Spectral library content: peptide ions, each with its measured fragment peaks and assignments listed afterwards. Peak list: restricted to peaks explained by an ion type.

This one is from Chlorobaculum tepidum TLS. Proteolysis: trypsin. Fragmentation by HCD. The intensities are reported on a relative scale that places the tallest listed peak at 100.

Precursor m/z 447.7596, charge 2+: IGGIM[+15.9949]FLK
228.134 11 b3
242.185 2 y2-H2O
260.197 9 y2
318.148 11 internal GIM[+15.9949]
375.170 10 internal GGIM[+15.9949]
407.265 19 y3
408.195 5 internal IM[+15.9949]F
465.217 2 internal GIM[+15.9949]F
490.303 13 y4-CH4SO
554.301 17 y4
571.323 7 b6-CH4SO
603.385 3 y5-CH4SO
607.327 6 a6
635.323 4 b6
660.408 18 y6-CH4SO
667.387 3 y5
717.430 100 y7-CH4SO
724.406 19 y6
781.428 90 y7
Probability correct: 0.99